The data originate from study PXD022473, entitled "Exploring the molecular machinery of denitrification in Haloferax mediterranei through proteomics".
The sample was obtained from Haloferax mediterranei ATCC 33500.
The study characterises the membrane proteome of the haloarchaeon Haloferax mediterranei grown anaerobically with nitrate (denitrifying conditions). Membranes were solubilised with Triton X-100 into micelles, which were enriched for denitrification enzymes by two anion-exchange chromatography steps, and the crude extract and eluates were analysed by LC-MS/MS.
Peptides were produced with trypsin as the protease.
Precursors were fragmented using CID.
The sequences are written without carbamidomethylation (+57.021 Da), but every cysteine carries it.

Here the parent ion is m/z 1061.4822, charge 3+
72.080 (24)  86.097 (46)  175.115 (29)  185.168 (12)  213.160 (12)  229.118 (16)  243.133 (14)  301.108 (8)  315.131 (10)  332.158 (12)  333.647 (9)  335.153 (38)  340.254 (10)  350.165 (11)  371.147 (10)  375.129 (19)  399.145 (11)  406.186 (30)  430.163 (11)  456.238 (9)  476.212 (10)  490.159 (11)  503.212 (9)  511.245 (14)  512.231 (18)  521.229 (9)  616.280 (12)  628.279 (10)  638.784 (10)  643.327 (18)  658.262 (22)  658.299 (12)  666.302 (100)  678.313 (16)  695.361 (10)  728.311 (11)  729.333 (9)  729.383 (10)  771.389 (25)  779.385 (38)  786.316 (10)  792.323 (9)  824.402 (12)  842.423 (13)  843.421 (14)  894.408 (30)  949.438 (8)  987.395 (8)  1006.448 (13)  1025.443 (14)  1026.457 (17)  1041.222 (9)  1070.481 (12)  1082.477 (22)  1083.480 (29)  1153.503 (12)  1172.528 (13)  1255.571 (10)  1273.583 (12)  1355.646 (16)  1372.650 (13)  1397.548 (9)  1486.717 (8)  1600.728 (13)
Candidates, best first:
  QGETIELASNETVLDQGEDAGMDLPYACR, 0.99
Chemical formula: C131H208N36O52S2 | Calculated mass: 3181.4180 Da | Mass error: +2.1 ppm | Bonds covered: 16 of 28 | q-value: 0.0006 | Species: Haloferax mediterranei
Fragment matches:
72.080 (24)(V immonium)  86.097 (46)(L/I immonium)  175.115 (29)(?)  185.168 (12)(?)  213.160 (12)(internal-VL)  229.118 (16)(internal-LD)  243.133 (14)(internal-IE)  301.108 (8)(?)  315.131 (10)(b3)  332.158 (12)(internal-PYA)  333.647 (9)(?)  335.153 (38)(y2)  340.254 (10)(?)  350.165 (11)(?)  371.147 (10)(?)  375.129 (19)(internal-DAGM)  399.145 (11)(b4-NH3)  406.186 (30)(y3)  430.163 (11)(?)  456.238 (9)(?)  476.212 (10)(?)  490.159 (11)(?)  503.212 (9)(?)  511.245 (14)(b5-H2O)  512.231 (18)(b5-NH3)  521.229 (9)(?)  616.280 (12)(?)  628.279 (10)(?)  638.784 (10)(?)  643.327 (18)(?)  658.262 (22)(?)  658.299 (12)(b6)  666.302 (100)(y5)  678.313 (16)(?)  695.361 (10)(?)  728.311 (11)(?)  729.333 (9)(?)  729.383 (10)(?)  771.389 (25)(b7)  779.385 (38)(y6)  786.316 (10)(?)  792.323 (9)(?)  824.402 (12)(b8-H2O)  842.423 (13)(b8)  843.421 (14)(?)  894.408 (30)(y7)  949.438 (8)(?)  987.395 (8)(?)  1006.448 (13)(?)  1025.443 (14)(y8)  1026.457 (17)(b10-NH3)  1041.222 (9)(?)  1070.481 (12)(y19 2+)  1082.477 (22)(y9)  1083.480 (29)(y9 13C)  1153.503 (12)(y10)  1172.528 (13)(b11)  1255.571 (10)(b12-H2O)  1273.583 (12)(b12)  1355.646 (16)(b13-NH3)  1372.650 (13)(b13)  1397.548 (9)(?)  1486.717 (8)(?)  1600.728 (13)(?)